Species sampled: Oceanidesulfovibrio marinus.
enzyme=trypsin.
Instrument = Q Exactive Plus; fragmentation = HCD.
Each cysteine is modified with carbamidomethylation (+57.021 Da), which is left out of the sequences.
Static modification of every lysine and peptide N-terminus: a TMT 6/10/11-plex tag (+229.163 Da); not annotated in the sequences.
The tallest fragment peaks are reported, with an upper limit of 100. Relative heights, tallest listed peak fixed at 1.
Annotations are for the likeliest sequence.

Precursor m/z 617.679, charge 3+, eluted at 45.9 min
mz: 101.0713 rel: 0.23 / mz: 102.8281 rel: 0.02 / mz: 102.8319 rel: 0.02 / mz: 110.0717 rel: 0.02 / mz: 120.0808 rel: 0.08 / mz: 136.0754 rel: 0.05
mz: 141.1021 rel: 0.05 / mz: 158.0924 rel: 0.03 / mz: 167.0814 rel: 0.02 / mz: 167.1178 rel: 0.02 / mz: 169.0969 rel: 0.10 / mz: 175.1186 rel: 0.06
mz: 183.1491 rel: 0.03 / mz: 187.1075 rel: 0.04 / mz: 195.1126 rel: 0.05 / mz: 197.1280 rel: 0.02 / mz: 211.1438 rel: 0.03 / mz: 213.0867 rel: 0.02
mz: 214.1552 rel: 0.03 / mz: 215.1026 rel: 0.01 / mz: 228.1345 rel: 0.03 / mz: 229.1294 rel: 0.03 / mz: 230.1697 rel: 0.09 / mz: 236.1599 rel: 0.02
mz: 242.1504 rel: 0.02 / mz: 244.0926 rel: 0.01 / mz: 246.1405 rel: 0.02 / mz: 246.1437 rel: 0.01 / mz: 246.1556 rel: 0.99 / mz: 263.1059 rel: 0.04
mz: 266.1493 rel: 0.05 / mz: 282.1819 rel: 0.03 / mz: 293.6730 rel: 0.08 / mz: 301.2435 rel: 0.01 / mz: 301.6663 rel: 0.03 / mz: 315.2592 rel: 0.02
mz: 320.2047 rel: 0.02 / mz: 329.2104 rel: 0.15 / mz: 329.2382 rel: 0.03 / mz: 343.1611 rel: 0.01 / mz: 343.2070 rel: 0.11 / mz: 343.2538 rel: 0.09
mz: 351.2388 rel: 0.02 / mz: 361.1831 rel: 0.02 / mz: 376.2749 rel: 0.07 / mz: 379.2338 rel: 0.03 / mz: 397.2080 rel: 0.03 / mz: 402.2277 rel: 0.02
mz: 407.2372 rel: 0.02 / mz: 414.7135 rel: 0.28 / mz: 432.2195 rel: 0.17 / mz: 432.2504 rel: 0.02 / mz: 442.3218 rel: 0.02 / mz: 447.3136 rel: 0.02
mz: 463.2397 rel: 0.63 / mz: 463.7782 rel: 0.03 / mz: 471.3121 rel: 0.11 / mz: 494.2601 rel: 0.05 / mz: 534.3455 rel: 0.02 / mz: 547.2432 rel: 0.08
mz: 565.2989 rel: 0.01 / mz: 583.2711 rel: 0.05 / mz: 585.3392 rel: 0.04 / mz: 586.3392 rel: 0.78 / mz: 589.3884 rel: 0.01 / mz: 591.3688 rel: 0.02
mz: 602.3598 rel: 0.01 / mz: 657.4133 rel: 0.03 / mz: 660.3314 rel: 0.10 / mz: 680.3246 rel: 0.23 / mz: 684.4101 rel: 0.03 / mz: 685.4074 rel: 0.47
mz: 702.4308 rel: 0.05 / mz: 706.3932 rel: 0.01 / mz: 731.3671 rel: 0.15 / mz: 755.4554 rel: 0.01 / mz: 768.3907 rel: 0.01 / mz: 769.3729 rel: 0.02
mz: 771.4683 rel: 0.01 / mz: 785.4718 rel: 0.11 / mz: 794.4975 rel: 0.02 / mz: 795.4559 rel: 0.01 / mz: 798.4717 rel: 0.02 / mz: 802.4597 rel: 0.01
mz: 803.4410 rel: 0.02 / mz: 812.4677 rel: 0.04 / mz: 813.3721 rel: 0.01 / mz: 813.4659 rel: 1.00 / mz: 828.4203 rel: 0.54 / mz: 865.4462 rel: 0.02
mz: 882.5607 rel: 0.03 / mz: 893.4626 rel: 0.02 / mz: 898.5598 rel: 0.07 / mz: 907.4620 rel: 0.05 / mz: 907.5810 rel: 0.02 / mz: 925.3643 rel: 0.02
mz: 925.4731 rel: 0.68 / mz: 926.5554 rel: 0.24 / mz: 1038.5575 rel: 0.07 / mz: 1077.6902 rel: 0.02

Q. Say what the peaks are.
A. y1+ at 175.1186, y2+ at 246.1556, y3+ at 361.1831, y4+ at 432.2195, y5+ at 547.2432, y6+ at 660.3314, y7+ at 731.3671, y8+ at 828.4203, y8++ at 414.7135, y9+ at 925.4731, y9++ at 463.2397, y10+ at 1038.5575, b1+ at 343.2538, b2+ at 471.3121, b3+ at 586.3392, b4+ at 685.4074, b5+ at 813.4659, b6+ at 926.5554, y1-NH3+ at 158.0924, y2-NH3+ at 229.1294, y9-H2O+ at 907.4620, b5-H2O+ at 795.4559, a1+ at 315.2592, a4+ at 657.4133, a5+ at 785.4718, a6+ at 898.5598, internal-PA-CO at 141.1021, internal-PP-CO at 167.1178, internal-PA at 169.0969, internal-LP-CO at 183.1491, internal-DV-CO at 187.1075, internal-PP at 195.1126, internal-LP at 211.1438, internal-QL-CO at 214.1552, internal-DV at 215.1026, internal-VQ at 228.1345, internal-QL at 242.1504, internal-QD at 244.0926, internal-PPA at 266.1493, internal-PAL at 282.1819, internal-QDV at 343.1611, internal-LPPA at 379.2338, internal-PALD at 397.2080, internal-PPALD at 494.2601, internal-PPALDA at 565.2989, internal-PALDAD at 583.2711, Q immonium at 101.0713, tag ion at 230.1697

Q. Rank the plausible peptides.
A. LQDVQLPPALDADAR, 99%

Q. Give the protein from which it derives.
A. TlpA family protein disulfide reductase (DQK91_14320, A0A6P1ZEX2), residues 46 to 60.

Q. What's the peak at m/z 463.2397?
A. The peak at m/z 463.2397 belongs to y9++, i.e. the last 9 residues (PPALDADAR), charge 2+.

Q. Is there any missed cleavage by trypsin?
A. None were missed.